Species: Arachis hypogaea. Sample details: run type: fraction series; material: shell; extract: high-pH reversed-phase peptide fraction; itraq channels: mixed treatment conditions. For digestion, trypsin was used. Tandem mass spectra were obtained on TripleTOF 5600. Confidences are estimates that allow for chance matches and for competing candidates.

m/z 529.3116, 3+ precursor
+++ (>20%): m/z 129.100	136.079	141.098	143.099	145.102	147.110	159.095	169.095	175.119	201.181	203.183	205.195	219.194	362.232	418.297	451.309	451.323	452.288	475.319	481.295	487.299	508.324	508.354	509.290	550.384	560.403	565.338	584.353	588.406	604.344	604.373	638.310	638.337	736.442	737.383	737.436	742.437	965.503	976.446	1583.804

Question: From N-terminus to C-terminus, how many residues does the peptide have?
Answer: 9 residues long.

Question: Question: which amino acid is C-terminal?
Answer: Lysine (K)

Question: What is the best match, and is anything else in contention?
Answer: [+304.2054]-GFEVIDAVK[+304.2054] - 99%

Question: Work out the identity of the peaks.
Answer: b(1) (362.232); y(1) (451.323); a(2) (481.295); b(2) (509.290); y(2) (550.384); y(8)-NH3 2+ (604.344); y(3)-NH3 (604.373); b(3) (638.337); y(4) (736.442); b(4) (737.436); b(6) (965.503)

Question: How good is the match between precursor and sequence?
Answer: The calculated m/z comes out at 529.3185, for an error of -13.0 ppm.

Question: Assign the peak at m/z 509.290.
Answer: That's b(2) at m/z 509.290, in other words the first 2 residues (GF), charge 1+.